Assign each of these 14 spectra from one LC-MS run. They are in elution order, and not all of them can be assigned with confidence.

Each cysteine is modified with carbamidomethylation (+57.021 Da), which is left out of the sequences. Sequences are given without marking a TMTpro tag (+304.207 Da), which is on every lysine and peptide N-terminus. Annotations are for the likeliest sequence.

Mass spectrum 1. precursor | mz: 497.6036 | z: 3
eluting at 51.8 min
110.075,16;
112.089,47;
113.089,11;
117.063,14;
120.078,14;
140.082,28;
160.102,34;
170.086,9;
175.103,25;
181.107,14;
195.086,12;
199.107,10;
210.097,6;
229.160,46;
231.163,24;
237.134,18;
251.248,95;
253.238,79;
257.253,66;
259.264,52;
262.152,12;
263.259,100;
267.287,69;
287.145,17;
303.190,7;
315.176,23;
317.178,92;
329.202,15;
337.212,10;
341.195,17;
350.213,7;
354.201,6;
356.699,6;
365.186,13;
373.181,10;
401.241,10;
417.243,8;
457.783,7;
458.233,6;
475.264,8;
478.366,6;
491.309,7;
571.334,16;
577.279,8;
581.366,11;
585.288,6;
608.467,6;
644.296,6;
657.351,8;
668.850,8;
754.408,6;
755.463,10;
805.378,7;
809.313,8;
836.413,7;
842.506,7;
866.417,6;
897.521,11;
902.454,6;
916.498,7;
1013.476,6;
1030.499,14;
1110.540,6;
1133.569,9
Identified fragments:
  112.089 imm. R-17
  231.163 b1^2
  262.152 y2
  373.181 y3-18
  457.783 b5^2
  577.279 y4
  805.378 y6
  897.521 b5-17
  902.454 y7
  1013.476 y8-17
  1030.499 y8
Possible peptides:
1. RQPEVWESR - 90%
Elemental formula: C59[13C]7H104N18[15N]2O19
Measured neutral mass: 1489.789 Da

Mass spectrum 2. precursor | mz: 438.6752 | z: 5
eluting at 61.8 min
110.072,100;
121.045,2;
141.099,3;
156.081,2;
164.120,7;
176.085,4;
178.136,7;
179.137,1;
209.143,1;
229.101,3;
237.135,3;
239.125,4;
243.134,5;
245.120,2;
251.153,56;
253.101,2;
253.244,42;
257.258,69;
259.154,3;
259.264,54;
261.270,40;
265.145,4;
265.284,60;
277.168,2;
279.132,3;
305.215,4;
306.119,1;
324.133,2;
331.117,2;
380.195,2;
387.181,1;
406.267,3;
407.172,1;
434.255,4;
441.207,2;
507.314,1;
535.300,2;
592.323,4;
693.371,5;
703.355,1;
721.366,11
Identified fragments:
  110.072 imm. H
  305.215 whole tag
  306.119 internal GEH-18
  324.133 internal GEH
  380.195 internal EHL
  406.267 a1
  434.255 b1
  507.314 a2
  535.300 b2
  592.323 b3
  693.371 a4
  703.355 b4-18
  721.366 b4
Possible peptides:
1. ETGEHLVHVKK - 80%
Measured neutral mass: 2188.340 Da

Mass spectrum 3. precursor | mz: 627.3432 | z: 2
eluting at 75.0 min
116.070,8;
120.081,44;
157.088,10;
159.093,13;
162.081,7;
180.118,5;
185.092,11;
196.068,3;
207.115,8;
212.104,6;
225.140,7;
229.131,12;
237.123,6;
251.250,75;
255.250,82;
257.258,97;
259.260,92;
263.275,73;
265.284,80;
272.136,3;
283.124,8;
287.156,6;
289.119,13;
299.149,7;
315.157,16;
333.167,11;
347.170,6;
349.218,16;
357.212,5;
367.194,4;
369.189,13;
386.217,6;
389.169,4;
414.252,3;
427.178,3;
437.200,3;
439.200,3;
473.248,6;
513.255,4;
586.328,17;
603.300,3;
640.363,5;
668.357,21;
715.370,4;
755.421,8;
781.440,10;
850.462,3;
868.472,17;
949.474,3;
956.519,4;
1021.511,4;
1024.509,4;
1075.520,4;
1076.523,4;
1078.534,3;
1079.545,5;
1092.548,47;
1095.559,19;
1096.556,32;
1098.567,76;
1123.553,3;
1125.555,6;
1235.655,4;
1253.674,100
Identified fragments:
  120.081 imm. F
  237.123 y4^2
  272.136 y2-17
  369.189 y3-17
  386.217 y3
  473.248 y4
  586.328 y5
  640.363 a3
  668.357 b3
  715.370 y6
  781.440 b4
  850.462 b5-18
  868.472 b5
  1253.674 precursor
Possible peptides:
1. SFEISPNR - 90%
Elemental formula: C49[13C]7H89N13[15N]2O17
Measured neutral mass: 1252.672 Da

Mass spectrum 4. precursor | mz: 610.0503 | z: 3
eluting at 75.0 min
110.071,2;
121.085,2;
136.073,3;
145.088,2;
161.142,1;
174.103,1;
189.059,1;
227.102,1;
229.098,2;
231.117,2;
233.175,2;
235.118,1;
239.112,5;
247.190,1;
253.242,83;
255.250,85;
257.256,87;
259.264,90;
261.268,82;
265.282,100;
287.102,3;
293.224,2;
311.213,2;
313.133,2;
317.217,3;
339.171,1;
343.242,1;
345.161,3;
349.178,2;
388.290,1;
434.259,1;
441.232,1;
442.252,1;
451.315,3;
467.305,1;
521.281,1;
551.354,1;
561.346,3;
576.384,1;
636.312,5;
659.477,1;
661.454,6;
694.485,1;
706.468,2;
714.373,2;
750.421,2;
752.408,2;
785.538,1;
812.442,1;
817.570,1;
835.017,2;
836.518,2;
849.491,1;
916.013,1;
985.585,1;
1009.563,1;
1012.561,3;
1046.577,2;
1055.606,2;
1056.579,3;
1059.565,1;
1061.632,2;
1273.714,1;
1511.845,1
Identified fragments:
  434.259 b1
  451.315 y1
  521.281 b2
  636.312 b3
  661.454 y3
Possible peptides:
1. ESDVKPLK - 90%
Elemental formula: C64[13C]21H145N13[15N]6O23
Measured neutral mass: 1827.129 Da

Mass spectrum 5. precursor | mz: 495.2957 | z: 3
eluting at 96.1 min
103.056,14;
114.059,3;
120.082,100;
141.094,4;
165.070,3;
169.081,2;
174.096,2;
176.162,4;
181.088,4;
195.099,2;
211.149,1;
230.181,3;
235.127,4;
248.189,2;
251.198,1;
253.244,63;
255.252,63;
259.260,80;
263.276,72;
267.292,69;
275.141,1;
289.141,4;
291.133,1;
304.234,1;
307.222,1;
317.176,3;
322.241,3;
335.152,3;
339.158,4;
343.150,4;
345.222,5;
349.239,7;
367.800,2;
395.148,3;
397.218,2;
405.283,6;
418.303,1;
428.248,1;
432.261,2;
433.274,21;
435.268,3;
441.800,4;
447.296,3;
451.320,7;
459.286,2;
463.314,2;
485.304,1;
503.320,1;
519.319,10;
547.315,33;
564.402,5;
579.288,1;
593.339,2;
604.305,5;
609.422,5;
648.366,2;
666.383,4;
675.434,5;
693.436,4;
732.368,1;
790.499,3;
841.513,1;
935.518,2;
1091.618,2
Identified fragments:
  120.082 imm. F
  405.283 a1
  433.274 b1
  451.320 y1
  519.319 a2
  547.315 b2
  564.402 y2
  666.383 a3
  675.434 y3-18
  790.499 y4
Possible peptides:
1. QNFPELK - 99%
Elemental formula: C56[13C]14H112N12[15N]4O18
Measured neutral mass: 1482.865 Da

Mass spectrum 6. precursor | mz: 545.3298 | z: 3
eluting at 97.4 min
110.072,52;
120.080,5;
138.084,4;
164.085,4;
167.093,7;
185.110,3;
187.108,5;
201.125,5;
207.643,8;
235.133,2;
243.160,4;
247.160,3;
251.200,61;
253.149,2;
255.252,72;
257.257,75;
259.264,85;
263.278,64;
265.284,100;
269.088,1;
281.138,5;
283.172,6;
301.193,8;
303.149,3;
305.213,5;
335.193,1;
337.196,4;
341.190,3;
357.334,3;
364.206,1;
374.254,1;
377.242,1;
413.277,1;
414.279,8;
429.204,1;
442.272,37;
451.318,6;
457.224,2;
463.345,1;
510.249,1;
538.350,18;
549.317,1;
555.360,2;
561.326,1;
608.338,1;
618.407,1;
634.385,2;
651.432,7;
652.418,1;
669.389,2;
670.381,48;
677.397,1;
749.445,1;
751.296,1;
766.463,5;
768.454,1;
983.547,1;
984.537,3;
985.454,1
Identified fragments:
  110.072 imm. H
  305.213 whole tag
  414.279 a1
  442.272 b1
  451.318 y1
  538.350 y2
  555.360 b2
  651.432 y3
  670.381 b3
  766.463 y4
  983.547 b6
Possible peptides:
1. HLDVVDLSK - 99%
Elemental formula: C61[13C]14H126N14[15N]4O21
Measured neutral mass: 1632.968 Da

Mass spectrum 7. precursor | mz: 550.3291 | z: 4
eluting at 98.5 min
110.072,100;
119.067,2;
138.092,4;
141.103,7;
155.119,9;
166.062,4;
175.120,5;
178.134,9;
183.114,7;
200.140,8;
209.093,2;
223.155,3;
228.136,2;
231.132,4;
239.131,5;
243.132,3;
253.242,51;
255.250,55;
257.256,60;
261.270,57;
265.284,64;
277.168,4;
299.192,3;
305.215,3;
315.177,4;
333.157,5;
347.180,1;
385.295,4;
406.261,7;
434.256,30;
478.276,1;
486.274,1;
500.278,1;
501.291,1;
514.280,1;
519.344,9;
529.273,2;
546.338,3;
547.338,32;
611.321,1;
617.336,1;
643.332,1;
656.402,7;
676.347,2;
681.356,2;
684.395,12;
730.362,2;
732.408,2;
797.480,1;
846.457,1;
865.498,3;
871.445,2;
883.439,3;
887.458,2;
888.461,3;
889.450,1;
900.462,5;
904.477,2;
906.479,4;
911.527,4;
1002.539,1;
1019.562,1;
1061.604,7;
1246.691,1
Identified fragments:
  110.072 imm. H
  175.120 y1
  305.215 whole tag
  406.261 a1
  434.256 b1
  478.276 internal LHIN
  519.344 a2
  547.338 b2
  656.402 a3
  684.395 b3
  797.480 b4
  911.527 b5
  1061.604 y6
Possible peptides:
1. ELHINIIPNKQDR - 50%
2. ELHINLIPNKQDR - 50%
Mass alone cannot separate the I and L versions.
Measured neutral mass: 2197.287 Da

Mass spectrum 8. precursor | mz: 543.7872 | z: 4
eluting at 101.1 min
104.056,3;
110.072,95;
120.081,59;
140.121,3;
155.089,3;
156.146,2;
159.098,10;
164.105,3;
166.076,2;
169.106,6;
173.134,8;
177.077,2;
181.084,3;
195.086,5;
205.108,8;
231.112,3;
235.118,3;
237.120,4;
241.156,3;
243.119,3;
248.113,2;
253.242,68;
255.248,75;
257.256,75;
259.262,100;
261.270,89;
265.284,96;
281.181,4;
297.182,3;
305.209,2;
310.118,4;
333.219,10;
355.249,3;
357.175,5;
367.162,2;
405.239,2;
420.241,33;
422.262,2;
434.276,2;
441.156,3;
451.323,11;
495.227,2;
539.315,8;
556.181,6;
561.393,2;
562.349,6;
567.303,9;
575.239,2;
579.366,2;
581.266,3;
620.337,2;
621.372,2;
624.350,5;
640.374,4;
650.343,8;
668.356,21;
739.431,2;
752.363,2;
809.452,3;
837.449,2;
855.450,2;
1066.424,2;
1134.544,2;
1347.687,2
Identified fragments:
  110.072 imm. H
  120.081 imm. F
  420.241 b1
  441.156 internal HGDM
  451.323 y1
  539.315 a2
  562.349 y2-17
  567.303 b2
  640.374 a3
  650.343 b3-18
  668.356 b3
  1134.544 y7
  1347.687 b10
Possible peptides:
1. DFTVSALHGDMDQK - 90%
Elemental formula: C82[13C]14H152N20[15N]4O30S
Measured neutral mass: 2171.120 Da

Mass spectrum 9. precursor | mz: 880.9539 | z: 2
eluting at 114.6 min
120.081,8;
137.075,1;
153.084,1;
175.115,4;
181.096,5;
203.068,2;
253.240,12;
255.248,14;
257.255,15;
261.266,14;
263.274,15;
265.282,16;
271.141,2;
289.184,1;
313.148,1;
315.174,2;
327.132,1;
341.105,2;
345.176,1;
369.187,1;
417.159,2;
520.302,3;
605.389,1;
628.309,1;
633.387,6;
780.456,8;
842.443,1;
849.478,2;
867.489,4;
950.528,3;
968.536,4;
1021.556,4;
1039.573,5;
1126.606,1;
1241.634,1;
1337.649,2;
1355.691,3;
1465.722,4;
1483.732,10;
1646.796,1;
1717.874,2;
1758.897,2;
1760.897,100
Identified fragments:
  628.309 b2
  842.443 b4
  1760.897 precursor
Possible peptides:
1. CYLTMTQALEAR - 60%
Measured neutral mass: 1759.893 Da

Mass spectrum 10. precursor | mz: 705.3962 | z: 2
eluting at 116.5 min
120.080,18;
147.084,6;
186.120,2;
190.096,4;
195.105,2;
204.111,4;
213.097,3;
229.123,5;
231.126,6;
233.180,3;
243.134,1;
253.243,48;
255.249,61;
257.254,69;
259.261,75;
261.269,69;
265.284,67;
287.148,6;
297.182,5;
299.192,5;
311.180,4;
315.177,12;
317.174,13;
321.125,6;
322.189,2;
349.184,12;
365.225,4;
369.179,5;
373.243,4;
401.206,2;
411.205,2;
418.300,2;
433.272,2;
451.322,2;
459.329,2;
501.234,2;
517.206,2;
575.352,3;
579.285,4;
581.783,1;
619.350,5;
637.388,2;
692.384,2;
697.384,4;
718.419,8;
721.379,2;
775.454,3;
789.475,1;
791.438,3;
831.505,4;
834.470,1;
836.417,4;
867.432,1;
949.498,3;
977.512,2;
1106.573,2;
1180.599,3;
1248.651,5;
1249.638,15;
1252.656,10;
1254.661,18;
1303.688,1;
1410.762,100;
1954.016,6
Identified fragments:
  120.080 imm. F
  322.189 y2
  433.272 b1
  579.285 y4
  619.350 b2
  718.419 b3
  791.438 y6
  831.505 b4
  977.512 y7
Possible peptides:
1. QWVIQEFR - 90%
Elemental formula: C60[13C]7H101N15[15N]2O16
Measured neutral mass: 1408.778 Da

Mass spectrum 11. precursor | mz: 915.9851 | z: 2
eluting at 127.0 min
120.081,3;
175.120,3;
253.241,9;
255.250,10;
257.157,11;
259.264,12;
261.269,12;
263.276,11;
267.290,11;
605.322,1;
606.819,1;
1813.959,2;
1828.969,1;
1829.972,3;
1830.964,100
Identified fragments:
  120.081 imm. F
  175.120 y1
  605.322 b3
  1830.964 precursor
Possible peptides:
1. ANDSTFGLAAGVFTR - 60%
Measured neutral mass: 1829.956 Da

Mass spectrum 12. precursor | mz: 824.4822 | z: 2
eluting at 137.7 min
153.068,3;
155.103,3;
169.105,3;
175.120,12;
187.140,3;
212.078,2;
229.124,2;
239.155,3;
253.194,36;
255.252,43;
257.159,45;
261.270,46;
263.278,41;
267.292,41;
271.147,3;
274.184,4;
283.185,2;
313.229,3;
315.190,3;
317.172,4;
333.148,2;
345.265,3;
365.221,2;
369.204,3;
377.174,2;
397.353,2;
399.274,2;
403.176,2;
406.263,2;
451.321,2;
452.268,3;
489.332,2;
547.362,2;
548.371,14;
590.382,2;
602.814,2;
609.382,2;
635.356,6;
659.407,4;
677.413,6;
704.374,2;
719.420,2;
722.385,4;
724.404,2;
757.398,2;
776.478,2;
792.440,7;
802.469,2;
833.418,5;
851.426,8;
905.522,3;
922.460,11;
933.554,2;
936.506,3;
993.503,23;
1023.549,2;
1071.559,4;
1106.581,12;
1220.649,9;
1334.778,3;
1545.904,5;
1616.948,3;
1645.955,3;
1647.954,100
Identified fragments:
  175.120 y1
  257.159 y2-17
  274.184 y2
  406.263 b1
  590.382 b3
  719.420 b4
  802.469 b5-18
  933.554 b6
  1647.954 precursor
Possible peptides:
1. TLAETLVNLDVR - 90%
Elemental formula: C66[13C]7H127N17[15N]2O23
Measured neutral mass: 1646.950 Da
Likely interfering peptide: CAVSEAAIILNSCVEPK (3+), giving y1 451.321, y2 548.371, y3 677.413, b4 722.385, y4 776.478, b5 851.426, b6 922.460, y5 936.506, b7 993.503, y6 1023.549, b8 1106.581

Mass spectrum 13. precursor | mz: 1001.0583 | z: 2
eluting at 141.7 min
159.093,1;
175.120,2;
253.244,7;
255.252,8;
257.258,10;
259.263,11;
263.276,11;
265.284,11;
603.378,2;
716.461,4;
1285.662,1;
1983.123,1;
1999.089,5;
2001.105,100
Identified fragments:
  159.093 imm. W
  175.120 y1
  603.378 b3
  716.461 b4
  1285.662 y11
  2001.105 precursor
Possible peptides:
1. QGIIPAGLTENELWR - 60%
Measured neutral mass: 2000.102 Da

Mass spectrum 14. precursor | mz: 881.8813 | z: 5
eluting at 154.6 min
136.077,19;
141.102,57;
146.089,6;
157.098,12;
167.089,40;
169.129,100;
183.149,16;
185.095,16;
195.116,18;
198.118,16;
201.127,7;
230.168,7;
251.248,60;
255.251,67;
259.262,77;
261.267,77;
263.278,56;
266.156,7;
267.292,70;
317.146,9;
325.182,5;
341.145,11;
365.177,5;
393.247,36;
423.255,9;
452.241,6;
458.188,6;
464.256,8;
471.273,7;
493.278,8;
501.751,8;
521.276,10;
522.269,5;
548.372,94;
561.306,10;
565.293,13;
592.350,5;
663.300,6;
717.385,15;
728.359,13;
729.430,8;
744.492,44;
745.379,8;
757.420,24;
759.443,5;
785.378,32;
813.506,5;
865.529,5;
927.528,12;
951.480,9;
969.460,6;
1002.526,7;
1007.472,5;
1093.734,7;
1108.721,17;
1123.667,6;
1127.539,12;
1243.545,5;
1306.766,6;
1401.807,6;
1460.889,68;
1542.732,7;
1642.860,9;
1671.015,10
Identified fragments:
  136.077 imm. Y
  393.247 internal PVPV
  458.188 internal PSSAD
  548.372 y2
  561.306 internal PPPTPA
  565.293 b2
  728.359 b3
  744.492 y4
  785.378 b4
  969.460 b6
  1108.721 y8
  1127.539 b8
  1460.889 y12
  1671.015 y14
Possible peptides:
1. MEYGPSSADTPSAPSPPPTPAPVPVPLPPSAPAPVPVPK - 90%
Elemental formula: C191[13C]14H320N42[15N]4O58S
Measured neutral mass: 4404.370 Da

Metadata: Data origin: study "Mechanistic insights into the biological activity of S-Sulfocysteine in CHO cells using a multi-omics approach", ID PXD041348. The sample material stems from Cricetulus griseus. Sample conditions: run type: fraction series; strain: CHO-K1 GS; material: cells; extract: tryptic peptides, high pH reversed-phase fraction; fraction: fraction 3. The proteins were cleaved with trypsin. What were the spectra measured on? timsTOF Pro.